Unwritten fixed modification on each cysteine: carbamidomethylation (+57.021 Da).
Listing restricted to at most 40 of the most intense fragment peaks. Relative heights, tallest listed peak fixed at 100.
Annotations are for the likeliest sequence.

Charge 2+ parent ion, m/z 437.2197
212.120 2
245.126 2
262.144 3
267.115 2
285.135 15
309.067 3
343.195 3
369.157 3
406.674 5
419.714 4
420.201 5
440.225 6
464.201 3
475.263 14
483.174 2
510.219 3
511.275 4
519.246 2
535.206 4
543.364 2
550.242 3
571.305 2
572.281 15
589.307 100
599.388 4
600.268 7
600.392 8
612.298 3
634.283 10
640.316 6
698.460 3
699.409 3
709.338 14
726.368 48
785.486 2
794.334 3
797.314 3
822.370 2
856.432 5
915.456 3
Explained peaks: y(2)-NH3 at 245.126, b(2) at 285.135, y(4) at 475.263, y(5)-NH3 at 572.281, y(5) at 589.307, y(6)-NH3 at 709.338, y(6) at 726.368
Putative peptide: FHNNVSR
Confidence: confident, 99%
Molecular formula: C37H56N14O11
Calculated monoisotopic mass: 872.4253 Da
Precursor error: -0.5 ppm
Intensity explained: 63%
Backbone bonds with an ion: 3 of 6
Protein's organism: Flavobacterium johnsoniae
Neutral mass: 872.425 Da

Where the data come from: Taxon: Flavobacterium johnsoniae. The peptides come from proteins digested with trypsin. Mass spectrometer: timsTOF Pro.